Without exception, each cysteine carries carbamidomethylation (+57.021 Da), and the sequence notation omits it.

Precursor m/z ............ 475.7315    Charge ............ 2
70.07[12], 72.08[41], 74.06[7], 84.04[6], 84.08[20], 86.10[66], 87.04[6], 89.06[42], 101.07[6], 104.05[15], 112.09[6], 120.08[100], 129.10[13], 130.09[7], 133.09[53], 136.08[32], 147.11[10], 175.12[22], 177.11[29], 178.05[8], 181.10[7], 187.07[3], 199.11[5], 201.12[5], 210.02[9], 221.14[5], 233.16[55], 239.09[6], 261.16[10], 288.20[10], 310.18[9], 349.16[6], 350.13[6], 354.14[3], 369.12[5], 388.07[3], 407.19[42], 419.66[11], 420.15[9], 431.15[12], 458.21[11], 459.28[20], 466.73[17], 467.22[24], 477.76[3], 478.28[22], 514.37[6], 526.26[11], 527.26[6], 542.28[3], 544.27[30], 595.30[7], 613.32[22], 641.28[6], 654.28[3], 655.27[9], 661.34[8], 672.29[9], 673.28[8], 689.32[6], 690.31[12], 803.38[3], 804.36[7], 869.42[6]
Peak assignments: 147.11 = y1 +K, 310.18 = y2 +Y, 690.31 = y5 +E[Cation:Al]LN, 803.38 = y6 +I, 261.16 = b2 +FI, 641.28 = b5 +E[Cation:Al]LN, 804.36 = b6 +Y, 129.10 = y1-H2O, 130.09 = y1-NH3, 407.19 = y3-NH3, 672.29 = y5-H2O, 673.28 = y5-NH3, 233.16 = a2, 466.73 = p-H2O²⁺, 467.22 = p-NH3²⁺, 84.08 = immonium K-NH3, 86.10 = immonium L/I, 120.08 = immonium F, 136.08 = immonium Y
Possible sequences:
#1 FIELNYK with an aluminium ion in place of three protons (+23.958 Da); the site is not settled - 90%
Measured neutral mass: 949.448 Da

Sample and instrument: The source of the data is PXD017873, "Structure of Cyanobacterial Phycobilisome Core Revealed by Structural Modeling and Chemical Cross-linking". The analysed material came from Synechocystis sp. PCC 6803 substr. GT-S. The study aims to model the structure of the cyanobacterial phycobilisome core and its coupling to the photosystems. Isolated phycobilisome core preparations were cross-linked with an isotope-coded cross-linker, and the cross-links were identified by mass spectrometry. The cross-link restraints were combined with homology modeling. Recorded for this sample: treatment: BS3 chemical cross-linking. Protein cleavage by trypsin. The experiment used Q Exactive HF as its mass spectrometer.